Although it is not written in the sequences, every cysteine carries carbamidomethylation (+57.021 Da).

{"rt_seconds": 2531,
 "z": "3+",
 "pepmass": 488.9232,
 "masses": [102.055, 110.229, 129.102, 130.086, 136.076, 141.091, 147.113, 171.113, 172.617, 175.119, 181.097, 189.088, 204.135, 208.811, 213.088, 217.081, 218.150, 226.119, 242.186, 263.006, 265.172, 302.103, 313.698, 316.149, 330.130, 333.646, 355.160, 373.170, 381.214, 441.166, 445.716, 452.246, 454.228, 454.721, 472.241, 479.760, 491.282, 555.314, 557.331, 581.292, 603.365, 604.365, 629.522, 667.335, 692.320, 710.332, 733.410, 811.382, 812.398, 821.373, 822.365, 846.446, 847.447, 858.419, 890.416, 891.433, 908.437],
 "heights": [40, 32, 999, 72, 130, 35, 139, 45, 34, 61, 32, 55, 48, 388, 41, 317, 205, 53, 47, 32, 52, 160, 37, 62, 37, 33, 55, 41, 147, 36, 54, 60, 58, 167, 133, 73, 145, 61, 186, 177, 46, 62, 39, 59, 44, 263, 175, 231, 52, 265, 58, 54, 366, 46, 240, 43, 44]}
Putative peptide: LKSEVPTEEAYAK 99%
Modifications: none
Theoretical neutral mass: 1463.7508 Da
Share of listed intensity explained: 51%
Bonds covered: 9 of 12
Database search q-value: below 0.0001
Source protein: Nitroreductase (BSQ49_00535, A0A3Q8CAT6)
Protein positions: 70-82
Organism: Liquorilactobacillus hordei
Peaks accounted for:
147.113  y1
218.150  y2
381.214  y3
452.246  y4
581.292  y5
710.332  y6
811.382  y7
908.437  y8
454.721  y8^2
242.186  b2
557.331  b5
129.102  y1-18
130.086  y1-17
692.320  y6-18
890.416  y8-18
445.716  y8-18^2
667.335  y12-18^2
316.149  int SEV
330.130  int EEA
102.055  immonium E
136.076  immonium Y

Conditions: Proteolytic enzyme: trypsin. Mass spectrometer Q Exactive HF, fragmentation HCD.